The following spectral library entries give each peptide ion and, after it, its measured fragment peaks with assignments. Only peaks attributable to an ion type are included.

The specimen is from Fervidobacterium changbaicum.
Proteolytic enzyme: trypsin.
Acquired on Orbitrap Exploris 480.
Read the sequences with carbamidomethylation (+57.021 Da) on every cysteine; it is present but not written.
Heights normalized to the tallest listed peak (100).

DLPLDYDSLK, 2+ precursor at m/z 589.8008
129.102 / 14 (y1-H2O)
130.086 / 8 (y1-NH3)
136.076 / 6 (immonium Y)
147.113 / 14 (y1)
183.149 / 46 (internal LP-CO)
201.123 / 100 (a2)
203.065 / 1 (internal DS)
211.144 / 15 (internal LP)
229.118 / 12 (b2)
251.101 / 2 (internal DY-CO)
260.197 / 4 (y2)
279.098 / 3 (internal DY)
326.172 / 17 (b3)
347.229 / 16 (y3)
348.119 / 2 (internal YDS-H2O)
366.129 / 2 (internal YDS)
394.124 / 2 (internal DYD)
462.253 / 5 (y4)
475.745 / 44 (y8^2)
481.158 / 3 (internal DYDS)
489.232 / 2 (internal PLDY)
507.208 / 3 (internal LDYD)
604.259 / 12 (internal PLDYD)
625.317 / 15 (y5)
691.288 / 6 (internal PLDYDS)
722.329 / 2 (y6-H2O)
740.344 / 49 (y6)
835.418 / 2 (y7-H2O)
853.428 / 48 (y7)
932.470 / 2 (y8-H2O)
950.481 / 42 (y8)
Conf.: 0.99

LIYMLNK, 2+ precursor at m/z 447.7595
129.102 / 25 (y1-H2O)
136.076 / 18 (immonium Y)
147.113 / 12 (y1)
199.180 / 100 (a2)
227.176 / 18 (b2)
244.128 / 11 (y2-NH3)
261.155 / 39 (y2)
357.214 / 5 (y3-NH3)
374.239 / 31 (y3)
408.192 / 11 (internal IYM)
505.279 / 15 (y4)
668.343 / 58 (y5)
781.426 / 9 (y6)
Conf.: 0.99

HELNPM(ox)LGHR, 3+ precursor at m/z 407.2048
157.108 / 18 (y1-H2O)
158.092 / 29 (y1-NH3)
175.119 / 100 (y1)
239.113 / 17 (a2)
267.108 / 20 (b2)
312.174 / 9 (y2)
331.690 / 15 (y6-CH4SO^2)
363.689 / 19 (y6^2)
369.197 / 33 (y3)
380.196 / 16 (b3)
385.872 / 19 (precursor-CH4SO^3)
482.284 / 35 (y4)
494.236 / 74 (b4)
565.318 / 11 (y5-CH4SO)
Conf.: 0.99